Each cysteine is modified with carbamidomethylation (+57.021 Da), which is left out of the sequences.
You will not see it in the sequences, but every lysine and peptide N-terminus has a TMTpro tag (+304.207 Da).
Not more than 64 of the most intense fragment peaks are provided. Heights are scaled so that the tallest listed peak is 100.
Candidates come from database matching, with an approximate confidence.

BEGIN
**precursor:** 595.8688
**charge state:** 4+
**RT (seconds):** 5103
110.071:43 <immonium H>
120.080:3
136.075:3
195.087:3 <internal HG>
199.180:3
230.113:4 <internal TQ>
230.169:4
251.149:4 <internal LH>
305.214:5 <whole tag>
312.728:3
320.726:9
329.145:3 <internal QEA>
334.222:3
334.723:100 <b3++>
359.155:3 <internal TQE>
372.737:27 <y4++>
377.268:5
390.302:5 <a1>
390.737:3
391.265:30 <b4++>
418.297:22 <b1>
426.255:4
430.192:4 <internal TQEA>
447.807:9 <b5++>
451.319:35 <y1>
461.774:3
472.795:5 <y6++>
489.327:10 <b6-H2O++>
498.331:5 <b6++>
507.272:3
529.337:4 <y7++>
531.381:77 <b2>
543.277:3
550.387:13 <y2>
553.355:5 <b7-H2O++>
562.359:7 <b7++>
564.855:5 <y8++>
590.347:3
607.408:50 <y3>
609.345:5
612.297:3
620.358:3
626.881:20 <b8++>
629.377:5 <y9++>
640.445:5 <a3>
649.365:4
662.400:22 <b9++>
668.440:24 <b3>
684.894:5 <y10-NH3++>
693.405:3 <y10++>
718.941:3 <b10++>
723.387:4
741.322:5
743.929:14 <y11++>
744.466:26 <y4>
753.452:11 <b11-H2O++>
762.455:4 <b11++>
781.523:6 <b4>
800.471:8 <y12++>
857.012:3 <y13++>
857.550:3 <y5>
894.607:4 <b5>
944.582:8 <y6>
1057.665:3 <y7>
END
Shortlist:
1. ILHLLTQEALSIHGVK (secure)
Theoretical neutral mass: 2379.4499 Da
Precursor error: -1.6 ppm
Intensity explained: 89%
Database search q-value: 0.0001
Protein match: Delta-1-pyrroline-5-carboxylate synthase (ALDH18A1, P54886)
Location: 515-530
Protein's organism: Homo sapiens
Observed mass: 2379.446 Da

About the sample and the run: The biological material was derived from Homo sapiens. Sample conditions: material: Merkel cell carcinoma cells. Protease for the digest: trypsin. How were the spectra acquired? On Orbitrap Eclipse, using HCD.